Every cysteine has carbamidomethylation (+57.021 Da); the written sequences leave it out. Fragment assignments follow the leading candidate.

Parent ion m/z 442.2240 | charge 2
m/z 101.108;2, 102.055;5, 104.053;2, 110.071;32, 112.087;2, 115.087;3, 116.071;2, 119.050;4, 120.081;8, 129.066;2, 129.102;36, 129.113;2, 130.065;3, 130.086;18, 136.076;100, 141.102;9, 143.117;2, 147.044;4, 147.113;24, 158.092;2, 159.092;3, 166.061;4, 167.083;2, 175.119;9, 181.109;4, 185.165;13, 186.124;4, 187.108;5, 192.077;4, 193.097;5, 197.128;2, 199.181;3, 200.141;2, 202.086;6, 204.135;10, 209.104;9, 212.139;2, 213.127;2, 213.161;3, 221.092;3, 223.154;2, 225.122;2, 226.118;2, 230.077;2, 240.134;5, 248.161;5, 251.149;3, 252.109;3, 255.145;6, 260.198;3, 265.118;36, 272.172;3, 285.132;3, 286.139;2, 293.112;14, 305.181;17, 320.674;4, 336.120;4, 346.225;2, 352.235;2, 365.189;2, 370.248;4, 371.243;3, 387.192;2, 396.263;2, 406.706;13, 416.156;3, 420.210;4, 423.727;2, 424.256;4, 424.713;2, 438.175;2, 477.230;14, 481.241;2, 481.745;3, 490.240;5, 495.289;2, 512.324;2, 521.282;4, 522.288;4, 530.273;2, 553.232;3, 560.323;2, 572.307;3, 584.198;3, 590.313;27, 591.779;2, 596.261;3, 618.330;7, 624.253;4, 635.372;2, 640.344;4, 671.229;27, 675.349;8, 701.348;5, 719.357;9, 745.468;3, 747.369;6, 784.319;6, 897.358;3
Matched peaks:
* 147.113 = y1 +K
* 260.198 = y2 +L
* 560.323 = y4 +NW
* 675.349 = y5 +D
* 406.706 = y6²⁺ +H
* 209.104 = b2 +AH
* 438.175 = b4 +DN
* 624.253 = b5 +W
* 129.102 = y1-H2O
* 130.086 = y1-NH3
* 181.109 = a2
* 596.261 = a5
* 101.108 = Imm-K
* 110.071 = Imm-H
* 159.092 = Imm-W
Sequences that fit:
1) AHDNWLK: 99%
Molecular formula: C40H58N12O11
Precursor mass error: -1.5 ppm
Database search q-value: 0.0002
Protein: Transport and Golgi organization protein 1 homolog (Mia3, Q8BI84)
Residues: 1625-1631
Taxon: Mus musculus
Observed mass: 882.433 Da
Residues whose order the peaks leave open: none

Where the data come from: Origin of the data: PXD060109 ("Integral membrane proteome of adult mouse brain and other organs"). The sample was taken from Mus musculus. Experimental condition: genotype: wild type; material: spleen; extract: integral membrane fraction (carbonate-extracted); time: adult. The peptides come from proteins digested with trypsin.